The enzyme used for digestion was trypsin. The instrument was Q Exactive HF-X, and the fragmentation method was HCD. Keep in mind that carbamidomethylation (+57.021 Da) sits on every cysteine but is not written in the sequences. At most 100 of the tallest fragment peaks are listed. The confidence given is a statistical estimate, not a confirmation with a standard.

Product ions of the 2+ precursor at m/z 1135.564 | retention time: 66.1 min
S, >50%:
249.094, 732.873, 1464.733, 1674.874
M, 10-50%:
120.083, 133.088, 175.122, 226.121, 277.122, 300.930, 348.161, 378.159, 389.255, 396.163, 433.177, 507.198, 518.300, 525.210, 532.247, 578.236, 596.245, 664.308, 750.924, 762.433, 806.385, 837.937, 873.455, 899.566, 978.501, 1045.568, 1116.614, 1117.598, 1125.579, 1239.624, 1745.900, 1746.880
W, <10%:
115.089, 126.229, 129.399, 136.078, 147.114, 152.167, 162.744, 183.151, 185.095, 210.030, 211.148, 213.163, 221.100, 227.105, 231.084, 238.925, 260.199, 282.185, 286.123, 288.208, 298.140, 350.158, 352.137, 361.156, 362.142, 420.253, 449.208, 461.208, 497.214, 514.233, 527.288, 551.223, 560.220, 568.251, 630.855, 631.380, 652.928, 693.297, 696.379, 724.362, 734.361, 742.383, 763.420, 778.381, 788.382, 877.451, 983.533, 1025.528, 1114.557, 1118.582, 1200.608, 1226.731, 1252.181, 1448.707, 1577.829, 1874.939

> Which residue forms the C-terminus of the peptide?
Arginine, symbol R.

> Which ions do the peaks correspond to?
120.083 immonium F | 175.122 y1 | 183.151 PL-28 internal | 185.095 b2-64 | 211.148 PL internal | 221.100 a2 | 226.121 PQ internal | 231.084 b2-18 | 249.094 b2 | 277.122 FE internal | 282.185 APL internal | 288.208 y2 | 348.161 FEA internal | 378.159 b3-18 | 389.255 y3 | 396.163 b3 | 449.208 TFEA internal | 461.208 b4-64 | 497.214 a4 | 507.198 b4-18 | 518.300 y4 | 525.210 b4 | 532.247 b5-64 | 568.251 a5 | 578.236 b5-18 | 596.245 b5 | 631.380 y5 | 693.297 b6 | 724.362 y12-17^2+ | 732.873 y12^2+ | 742.383 b7-64 | 762.433 y6 | 788.382 b7-18 | 806.385 b7 | 837.937 y14^2+ | 873.455 y15^2+ | 877.451 y7 | 978.501 y8 | 1125.579 y9 | 1239.624 y10 | 1464.733 y12 | 1577.829 y13 | 1674.874 y14 | 1745.900 y15 | 1874.939 y16

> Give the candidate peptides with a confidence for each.
M(ox)TFEAPLPQNFTDMIETLR
Chance of being right: 99%
Other candidates: none

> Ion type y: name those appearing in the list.
y1, y2, y3, y4, y5, y6, y7, y8, y9, y10, y12, y13, y14, y15 and y16.

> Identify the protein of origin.
Pseudouridine synthase (rluD, A0A1D2LDF9, Brochothrix thermosphacta), residues 282 to 300.